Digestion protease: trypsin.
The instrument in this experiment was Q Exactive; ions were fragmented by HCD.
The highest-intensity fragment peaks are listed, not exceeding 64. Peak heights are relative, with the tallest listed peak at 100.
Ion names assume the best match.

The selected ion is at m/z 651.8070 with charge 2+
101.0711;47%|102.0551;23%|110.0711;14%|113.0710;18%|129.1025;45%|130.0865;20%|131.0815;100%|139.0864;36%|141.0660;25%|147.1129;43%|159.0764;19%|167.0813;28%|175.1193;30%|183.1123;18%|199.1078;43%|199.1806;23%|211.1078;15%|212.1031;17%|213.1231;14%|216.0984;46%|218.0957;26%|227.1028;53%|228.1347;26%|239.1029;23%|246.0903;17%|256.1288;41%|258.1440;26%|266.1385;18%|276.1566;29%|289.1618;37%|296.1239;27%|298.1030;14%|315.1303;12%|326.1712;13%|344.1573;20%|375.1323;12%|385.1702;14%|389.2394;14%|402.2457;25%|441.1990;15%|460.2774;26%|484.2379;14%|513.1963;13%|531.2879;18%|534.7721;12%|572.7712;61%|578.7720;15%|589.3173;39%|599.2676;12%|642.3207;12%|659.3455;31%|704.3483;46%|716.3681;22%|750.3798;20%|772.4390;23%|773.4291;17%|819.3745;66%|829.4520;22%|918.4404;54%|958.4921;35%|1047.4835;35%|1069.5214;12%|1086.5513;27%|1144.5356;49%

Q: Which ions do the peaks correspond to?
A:
| m/z | ion |
|---|---|
| 147.11 | y1 |
| 276.16 | y2 |
| 389.24 | y3 |
| 460.28 | y4 |
| 589.32 | y5 |
| 704.35 | y6 |
| 819.37 | y7 |
| 918.44 | y8 |
| 1047.48 | y9 |
| 1144.54 | y10 |
| 572.77 | y10(2+) |
| 159.08 | b1 |
| 256.13 | b2 |
| 385.17 | b3 |
| 484.24 | b4 |
| 599.27 | b5 |
| 129.10 | y1-18 |
| 130.09 | y1-17 |
| 258.14 | y2-18 |
| 131.08 | a1 |
| 228.13 | a2 |
| 199.11 | internal PE-28 |
| 227.10 | internal PE |
| 326.17 | internal PEV |
| 441.20 | internal PEVD |
| 102.06 | E immonium |

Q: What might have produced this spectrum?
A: (+57.02)-TPEVDDEALEK
How sure: 90%